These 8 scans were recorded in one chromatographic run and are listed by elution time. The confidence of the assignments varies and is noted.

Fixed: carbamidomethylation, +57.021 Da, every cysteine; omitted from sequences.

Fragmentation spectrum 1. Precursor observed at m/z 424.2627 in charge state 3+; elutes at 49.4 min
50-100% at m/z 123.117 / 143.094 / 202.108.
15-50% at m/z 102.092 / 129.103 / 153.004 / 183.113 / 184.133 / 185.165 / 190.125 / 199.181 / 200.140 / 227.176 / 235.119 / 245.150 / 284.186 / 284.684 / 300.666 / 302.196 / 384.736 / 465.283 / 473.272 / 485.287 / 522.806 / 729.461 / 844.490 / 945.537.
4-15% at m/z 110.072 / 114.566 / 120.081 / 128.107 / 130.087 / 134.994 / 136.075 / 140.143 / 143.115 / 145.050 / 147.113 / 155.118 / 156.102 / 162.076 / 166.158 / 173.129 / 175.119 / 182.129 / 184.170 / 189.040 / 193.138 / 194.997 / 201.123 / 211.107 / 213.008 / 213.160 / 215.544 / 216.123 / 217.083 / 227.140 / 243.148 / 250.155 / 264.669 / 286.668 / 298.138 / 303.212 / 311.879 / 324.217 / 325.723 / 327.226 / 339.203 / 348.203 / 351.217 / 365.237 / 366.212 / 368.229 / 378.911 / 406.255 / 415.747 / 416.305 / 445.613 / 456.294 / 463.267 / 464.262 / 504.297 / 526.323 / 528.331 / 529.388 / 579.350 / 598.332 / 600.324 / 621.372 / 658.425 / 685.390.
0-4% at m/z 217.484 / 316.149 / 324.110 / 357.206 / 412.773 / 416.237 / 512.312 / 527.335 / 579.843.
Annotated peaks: y1+ +K 147.113, y2+ +R 303.212, y4+ +LI 529.388, y5+ +E 658.425, y6+ +A 729.461, y6++ 365.237, y7+ +D 844.490, y8+ +T 945.537, y8++ 473.272, y9++ +V 522.806, y10++ +L 579.350, b2+ +IL 227.176, y1-H2O+ 129.103, y1-NH3+ 130.087, y3-NH3++ 200.140, a2+ 199.181
Match: ILVTDAELIRK, 0.99
Matched intensity: 21% | Observed mass: 1269.766 Da | Order not fixed by the main ion series: none

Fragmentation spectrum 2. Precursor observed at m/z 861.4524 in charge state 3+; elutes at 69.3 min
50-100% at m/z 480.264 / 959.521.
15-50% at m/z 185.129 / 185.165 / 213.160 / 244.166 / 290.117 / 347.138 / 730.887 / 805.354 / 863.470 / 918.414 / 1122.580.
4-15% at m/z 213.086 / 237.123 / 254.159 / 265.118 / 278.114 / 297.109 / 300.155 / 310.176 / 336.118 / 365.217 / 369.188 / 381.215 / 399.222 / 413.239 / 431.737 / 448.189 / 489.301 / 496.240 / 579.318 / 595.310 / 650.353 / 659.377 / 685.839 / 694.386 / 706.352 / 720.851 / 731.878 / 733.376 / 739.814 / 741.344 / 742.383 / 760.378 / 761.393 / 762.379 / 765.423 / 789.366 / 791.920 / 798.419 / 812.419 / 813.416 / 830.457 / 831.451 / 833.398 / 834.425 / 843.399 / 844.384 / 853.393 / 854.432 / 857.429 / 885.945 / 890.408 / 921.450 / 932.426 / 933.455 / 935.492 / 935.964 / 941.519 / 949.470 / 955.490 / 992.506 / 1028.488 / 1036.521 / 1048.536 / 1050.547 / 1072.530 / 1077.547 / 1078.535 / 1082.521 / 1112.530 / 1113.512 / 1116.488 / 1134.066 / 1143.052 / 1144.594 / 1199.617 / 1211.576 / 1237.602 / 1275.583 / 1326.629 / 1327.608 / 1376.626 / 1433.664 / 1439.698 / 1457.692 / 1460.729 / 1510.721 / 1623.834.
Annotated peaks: y2+ +YK 310.176, y3+ +A 381.215, y4+ +D 496.240, y5+ +V 595.310, y6+ +V 694.386, y7+ +A 765.423, y8++ +P 431.737, y9+ +P 959.521, y9++ 480.264, y10+ +Y 1122.580, y11+ +D 1237.602, y13+ +GY 1457.692, y20+++ 762.379, y21++ +L 1199.617, b2+ +IA 185.129, b4+ +LD 413.239, b13++ 730.887, b14+ +Y 1623.834, b14++ 812.419, y9-H2O+ 941.519, y13-H2O+ 1439.698, y20-H2O++ 1134.066, int. ALD 300.155, int. GYD 336.118, int. PPAV 365.217, int. ALDV 399.222, int. PPAVVD 579.318
Match: IALDVKDKLEGYDYPPAVVDAYK, 0.99
Matched intensity: 38% | Observed mass: 2581.335 Da | Order not fixed by the main ion series: I1-A2, V5-E10, G11-Y12, Y22-K23

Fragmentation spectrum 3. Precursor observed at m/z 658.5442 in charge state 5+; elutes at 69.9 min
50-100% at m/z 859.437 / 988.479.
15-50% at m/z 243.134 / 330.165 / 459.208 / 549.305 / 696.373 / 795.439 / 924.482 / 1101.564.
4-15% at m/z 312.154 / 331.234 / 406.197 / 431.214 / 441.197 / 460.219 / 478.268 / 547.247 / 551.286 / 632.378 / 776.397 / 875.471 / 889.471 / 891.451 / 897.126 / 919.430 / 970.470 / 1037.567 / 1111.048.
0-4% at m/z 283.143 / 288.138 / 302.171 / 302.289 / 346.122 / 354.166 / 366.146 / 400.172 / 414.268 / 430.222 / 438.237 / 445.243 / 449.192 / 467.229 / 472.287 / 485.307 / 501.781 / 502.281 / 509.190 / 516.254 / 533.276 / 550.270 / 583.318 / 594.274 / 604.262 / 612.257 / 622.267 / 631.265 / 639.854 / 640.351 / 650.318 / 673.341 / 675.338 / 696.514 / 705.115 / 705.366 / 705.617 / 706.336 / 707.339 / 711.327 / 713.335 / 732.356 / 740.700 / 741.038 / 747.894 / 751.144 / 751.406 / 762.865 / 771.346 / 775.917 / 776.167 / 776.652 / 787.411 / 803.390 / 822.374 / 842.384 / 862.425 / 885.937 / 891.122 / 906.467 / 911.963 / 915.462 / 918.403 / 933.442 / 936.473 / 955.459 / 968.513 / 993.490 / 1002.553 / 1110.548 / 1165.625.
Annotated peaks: y5+ 547.247, y6+ +K 675.338, y7+ +T 776.397, y8+ +L 889.471, y8++ 445.243, y9+ +I 1002.553, y9++ 501.781, y10+ +Y 1165.625, y10++ 583.318, y11++ +L 639.854, y13++ +SE 747.894, y15++ +FE 885.937, y16++ +T 936.473, y17++ +N 993.490, y19++ +PH 1110.548, y19+++ 740.700, y24+++ 897.126, b3+ +GMV 288.138, y19-H2O++ 1101.564, b15-NH3++ 751.406, y9++ isotope 502.281, y11++ isotope 640.351, y19+++ isotope 741.038, y19++ isotope 1111.048
Match: GMVLAKPGTITPHNTFESELYILTKEEGGR, 0.90
Matched intensity: 19% | Observed mass: 3287.685 Da | Order not fixed by the main ion series: G1-V3, L4-K6, P7-T11, P12-H13, F16-E17, S18-E19, E26-R30
Further peaks fit a co-eluting peptide: SEIEYFAM[Oxidation]LAK, charge 2, m/z 659.32; its peaks: b3+ 330.165, y3+ 331.234, b4+ 459.208, y4+ 478.268, y5+ 549.305, b5+ 622.267, y6+ 696.373, y7+ 859.437, y8+ 988.479

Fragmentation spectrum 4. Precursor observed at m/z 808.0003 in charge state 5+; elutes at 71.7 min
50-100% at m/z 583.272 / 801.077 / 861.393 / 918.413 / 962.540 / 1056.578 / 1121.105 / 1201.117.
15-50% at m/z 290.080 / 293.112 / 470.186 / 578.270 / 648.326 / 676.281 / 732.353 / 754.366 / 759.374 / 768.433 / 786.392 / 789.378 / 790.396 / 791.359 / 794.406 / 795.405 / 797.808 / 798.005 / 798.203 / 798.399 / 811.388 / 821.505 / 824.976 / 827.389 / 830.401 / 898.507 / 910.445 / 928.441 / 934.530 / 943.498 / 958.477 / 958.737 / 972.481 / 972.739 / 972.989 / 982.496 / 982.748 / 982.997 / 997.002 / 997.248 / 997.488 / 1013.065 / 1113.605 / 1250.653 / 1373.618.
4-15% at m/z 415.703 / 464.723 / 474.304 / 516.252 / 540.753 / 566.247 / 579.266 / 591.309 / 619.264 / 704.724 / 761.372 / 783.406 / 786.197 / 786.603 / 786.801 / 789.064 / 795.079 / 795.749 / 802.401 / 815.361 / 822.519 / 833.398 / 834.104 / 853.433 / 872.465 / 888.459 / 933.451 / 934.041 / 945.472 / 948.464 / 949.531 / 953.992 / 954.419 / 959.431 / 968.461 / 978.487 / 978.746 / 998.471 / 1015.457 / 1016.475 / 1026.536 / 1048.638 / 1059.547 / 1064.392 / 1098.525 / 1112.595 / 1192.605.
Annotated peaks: y5+ 474.304, y8+ +PHL 821.505, y10+ +VQ 1048.638, y14++ 768.433, y15++ +L 824.976, y16++ +F 898.507, y17++ +A 934.041, y18++ +G 962.540, y19++ +T 1013.065, y20++ +S 1056.578, y20+++ 704.724, y21++ +E 1121.105, y22++ +C 1201.117, y22+++ 801.077, y23++ +V 1250.653, y23+++ 834.104, y24+++ +Y 888.459, b4+ 470.186, b5+ +I 583.272, b7+ +PF 827.389, b8+ +T 928.441, b9+ +S 1015.457, b13+ 1373.618, y21-NH3++ 1112.595, y22-NH3++ 1192.605, b5-NH3+ 566.247, b8-H2O+ 910.445, b10-H2O+ 1098.525
Match: NPEEIPFTSTGAEYVCESTGAFLTEEKVQPHLKAGAK, 0.99
Matched intensity: 38% | Observed mass: 4034.965 Da | Order not fixed by the main ion series: N1-E4, P6-F7, T10-E13, T24-K27, V28-Q29, P30-L32, K33-K37

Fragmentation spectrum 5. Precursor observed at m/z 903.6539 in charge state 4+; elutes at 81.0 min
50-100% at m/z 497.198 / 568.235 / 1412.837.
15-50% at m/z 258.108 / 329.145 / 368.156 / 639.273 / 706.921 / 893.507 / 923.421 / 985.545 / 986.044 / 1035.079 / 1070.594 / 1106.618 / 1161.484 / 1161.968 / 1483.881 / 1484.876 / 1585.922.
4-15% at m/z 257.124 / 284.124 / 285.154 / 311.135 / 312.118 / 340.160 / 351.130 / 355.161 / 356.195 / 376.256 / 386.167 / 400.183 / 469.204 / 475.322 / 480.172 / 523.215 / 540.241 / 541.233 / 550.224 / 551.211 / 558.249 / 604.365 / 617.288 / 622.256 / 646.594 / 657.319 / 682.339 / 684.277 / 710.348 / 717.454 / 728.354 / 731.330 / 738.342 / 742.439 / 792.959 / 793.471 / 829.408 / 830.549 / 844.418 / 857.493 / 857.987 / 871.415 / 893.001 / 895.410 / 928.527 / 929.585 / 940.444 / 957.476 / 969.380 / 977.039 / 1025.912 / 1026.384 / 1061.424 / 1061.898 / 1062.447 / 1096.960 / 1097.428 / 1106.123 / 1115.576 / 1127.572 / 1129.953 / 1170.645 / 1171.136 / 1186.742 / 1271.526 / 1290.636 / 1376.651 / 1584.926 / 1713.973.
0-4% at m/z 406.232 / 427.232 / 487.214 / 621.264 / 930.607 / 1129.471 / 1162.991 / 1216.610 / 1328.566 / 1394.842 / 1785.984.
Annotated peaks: y4+ 406.232, y6+ +FE 682.339, y7+ +F 829.408, y8+ +Q 957.476, y10+ +GI 1127.572, y11+ +Y 1290.636, y12++ +E 710.348, y23+++ 844.418, b16++ 969.380, b16+++ 646.594, b17++ +L 1025.912, b17+++ 684.277, b19++ +AA 1096.960, b20++ +E 1161.484, b22++ +YG 1271.526, y8-NH3+ 940.444
Match: CDM[Oxidation]DEDR[Methyl]EVSREEGAQLAAEYGIQFFETSAK, 0.45 or CDM[Oxidation]DEDREVSR[Methyl]EEGAQLAAEYGIQFFETSAK, 0.45
The doubt is over which residue is modified.
Observed mass: 3610.586 Da

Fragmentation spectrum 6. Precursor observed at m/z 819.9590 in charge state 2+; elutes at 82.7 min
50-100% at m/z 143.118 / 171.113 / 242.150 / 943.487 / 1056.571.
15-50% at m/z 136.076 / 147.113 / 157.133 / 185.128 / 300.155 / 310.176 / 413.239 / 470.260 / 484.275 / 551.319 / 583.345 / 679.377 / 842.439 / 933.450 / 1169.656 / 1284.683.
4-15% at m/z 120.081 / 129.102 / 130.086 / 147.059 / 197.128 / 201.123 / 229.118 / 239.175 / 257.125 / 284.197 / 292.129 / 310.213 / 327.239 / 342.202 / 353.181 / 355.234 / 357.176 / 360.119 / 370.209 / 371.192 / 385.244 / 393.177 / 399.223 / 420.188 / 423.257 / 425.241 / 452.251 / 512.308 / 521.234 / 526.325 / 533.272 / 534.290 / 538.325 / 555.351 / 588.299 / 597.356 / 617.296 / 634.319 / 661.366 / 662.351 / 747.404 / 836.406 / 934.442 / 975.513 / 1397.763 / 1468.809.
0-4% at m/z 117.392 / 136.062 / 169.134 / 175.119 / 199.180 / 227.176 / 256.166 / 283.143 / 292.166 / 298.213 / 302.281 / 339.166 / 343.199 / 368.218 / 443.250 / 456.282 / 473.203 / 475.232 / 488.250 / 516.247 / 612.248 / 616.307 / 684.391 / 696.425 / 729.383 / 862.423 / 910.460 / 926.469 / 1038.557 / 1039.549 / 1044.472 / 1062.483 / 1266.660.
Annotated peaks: y1+ +K 147.113, y2+ +Y 310.176, y3+ +L 423.257, y4+ +Q 551.319, y5+ +Q 679.377, y6+ +Y 842.439, y7+ +T 943.487, y8+ +L 1056.571, y9+ +L 1169.656, y10+ +D 1284.683, y11+ +L 1397.763, y12+ +A 1468.809, b2+ +AV 171.113, b3+ +A 242.150, b4+ +L 355.234, b5+ +D 470.260, b6+ +L 583.345, b7+ +L 696.425, y1-H2O+ 129.102, y1-NH3+ 130.086, y2-H2O+ 292.166, y4-NH3+ 534.290, y5-NH3+ 662.351, y7-NH3+ 926.469, y8-H2O+ 1038.557, y8-NH3+ 1039.549, b5-H2O+ 452.251, a2+ 143.118, a4+ 327.239, a6+ 555.351, int. AL-CO 157.133, int. AL 185.128, int. LL-CO 199.180, int. LD-CO 201.123, int. LL 227.176, int. LD 229.118, int. QQ 257.125, int. VAL 284.197, int. YQ 292.129, int. ALD 300.155, int. LDL 342.202, int. QQL 370.209, int. TYQ 393.177, int. VALD 399.223, int. ALDL 413.239, int. YQQ 420.188, int. DLLT 443.250, int. TYQQ 521.234, int. YQQL 533.272, Y immonium 136.076
Match: AVALDLLTYQQLYK, 0.99
Matched intensity: 78% | Observed mass: 1637.903 Da | Order not fixed by the main ion series: A1-V2

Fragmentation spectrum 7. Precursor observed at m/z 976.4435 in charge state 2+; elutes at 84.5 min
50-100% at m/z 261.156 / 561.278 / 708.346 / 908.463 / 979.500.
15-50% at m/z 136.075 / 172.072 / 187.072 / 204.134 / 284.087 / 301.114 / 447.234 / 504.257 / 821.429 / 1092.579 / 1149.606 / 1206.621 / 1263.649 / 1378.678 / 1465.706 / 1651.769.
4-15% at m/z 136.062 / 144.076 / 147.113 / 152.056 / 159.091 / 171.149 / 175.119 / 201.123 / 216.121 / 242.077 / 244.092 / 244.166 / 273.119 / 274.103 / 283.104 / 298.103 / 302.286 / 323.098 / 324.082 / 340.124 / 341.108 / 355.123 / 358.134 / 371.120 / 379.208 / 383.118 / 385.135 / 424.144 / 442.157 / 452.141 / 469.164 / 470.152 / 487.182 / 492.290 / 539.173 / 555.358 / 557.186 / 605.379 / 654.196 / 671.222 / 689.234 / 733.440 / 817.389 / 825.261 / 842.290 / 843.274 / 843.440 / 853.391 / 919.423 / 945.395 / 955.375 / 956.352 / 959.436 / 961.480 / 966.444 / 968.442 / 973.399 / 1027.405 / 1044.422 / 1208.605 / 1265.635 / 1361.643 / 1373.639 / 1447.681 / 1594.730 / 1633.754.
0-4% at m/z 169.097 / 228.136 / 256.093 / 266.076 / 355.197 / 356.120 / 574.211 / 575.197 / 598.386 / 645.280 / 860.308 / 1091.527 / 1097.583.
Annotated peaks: y1+ +K 147.113, y2+ +G 204.134, y3+ +G 261.156, y4+ +W 447.234, y5+ +G 504.257, y6+ +G 561.278, y7+ +F 708.346, y8+ +L 821.429, y9+ +S 908.463, y10+ +A 979.500, y11+ +I 1092.579, y12+ +G 1149.606, y13+ +G 1206.621, y14+ +G 1263.649, y15+ +D 1378.678, y16+ +S 1465.706, y18+ +GE 1651.769, y20++ +GE 919.423, b2+ +NG 172.072, b3+ +E 301.114, b4+ +G 358.134, b5+ +E 487.182, b6+ +S 574.211, b7+ +D 689.234, b10+ +GGG 860.308, b12+ +IA 1044.422, y10-H2O+ 961.480, y15-NH3+ 1361.643, y18-H2O+ 1633.754, y18-H2O++ 817.389, b3-H2O+ 283.104, b3-NH3+ 284.087, b4-H2O+ 340.124, b4-NH3+ 341.108, b5-H2O+ 469.164, b5-NH3+ 470.152, b6-NH3+ 557.186, b7-H2O+ 671.222, b10-H2O+ 842.290, b10-NH3+ 843.274, b11-H2O+ 955.375, b11-NH3+ 956.352, b12-NH3+ 1027.405, a2+ 144.076, a3+ 273.119, int. GE 187.072, int. SL 201.123, int. GGI 228.136, int. GEG 244.092, int. GES-H2O 256.093, int. GES 274.103, W immonium 159.091
Match: NGEGESDGGGIASLFGGWGGK, 0.99
Matched intensity: 78% | Observed mass: 1950.872 Da | Order not fixed by the main ion series: none

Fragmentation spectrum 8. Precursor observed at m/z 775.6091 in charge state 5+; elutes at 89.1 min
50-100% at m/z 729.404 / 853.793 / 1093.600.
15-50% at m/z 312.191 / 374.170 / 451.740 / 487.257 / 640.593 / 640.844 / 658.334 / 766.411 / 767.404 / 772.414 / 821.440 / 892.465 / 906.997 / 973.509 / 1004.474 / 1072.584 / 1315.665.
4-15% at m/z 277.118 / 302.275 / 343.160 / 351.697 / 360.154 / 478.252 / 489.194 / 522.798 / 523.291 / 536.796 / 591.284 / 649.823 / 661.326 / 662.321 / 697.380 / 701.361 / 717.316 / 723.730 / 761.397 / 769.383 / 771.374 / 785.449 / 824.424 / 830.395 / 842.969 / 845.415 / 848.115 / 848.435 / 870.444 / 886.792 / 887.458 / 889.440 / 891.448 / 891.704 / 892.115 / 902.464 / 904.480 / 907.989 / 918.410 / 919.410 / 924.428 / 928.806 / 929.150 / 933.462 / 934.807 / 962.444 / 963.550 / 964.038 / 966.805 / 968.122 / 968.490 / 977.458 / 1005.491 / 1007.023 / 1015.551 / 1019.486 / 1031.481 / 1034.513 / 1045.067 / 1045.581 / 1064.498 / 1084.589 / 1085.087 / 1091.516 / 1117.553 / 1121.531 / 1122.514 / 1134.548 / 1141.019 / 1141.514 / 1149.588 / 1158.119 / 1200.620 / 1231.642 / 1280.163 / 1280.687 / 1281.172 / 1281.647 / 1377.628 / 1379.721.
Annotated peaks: y5++ 351.697, y12++ 785.449, y13++ +D 842.969, y14++ +Q 906.997, y15++ +L 963.550, y16++ +Y 1045.067, y17++ +P 1093.600, y17+++ 729.404, y18++ +E 1158.119, y18+++ 772.414, y19++ +F 1231.642, y19+++ 821.440, y20++ +P 1280.163, y20+++ 853.793, y22+++ +QD 934.807, b3+ +TPL 312.191, b6+ +PDH 661.326, b8+ +IQ 902.464, b8++ 451.740, b9+ +A 973.509, b9++ 487.257, b10+ +V 1072.584, b10++ 536.796, b11+ +Q 1200.620, b12+ +D 1315.665, b12++ 658.334, y17-H2O++ 1084.589, y17-NH3++ 1085.087, y18-NH3++ 1149.588, b9-H2O++ 478.252, b12-NH3++ 649.823, int. FE 277.118, int. VQD 343.160, int. DPF 360.154, int. PFE 374.170, int. DPFE 489.194, int. PDHIQ 591.284, int. PDHIQA 662.321
Match: TPLPDHIQAVQDPFEPYLQDIIKEVREERLER, 0.99
Matched intensity: 55% | Observed mass: 3873.009 Da | Order not fixed by the main ion series: T1-L3, P4-H6, I7-Q8, I21-E27, E28-R32

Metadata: Sample species: Ectocarpus siliculosus. Experimental condition: strain: Ec32; material: histones from isolated nuclei; extract: acid-extracted histones, SDS-PAGE gel band, protease digest. Protein digestion was performed with trypsin. Precursors were fragmented using HCD; instrument: Q Exactive HF-X.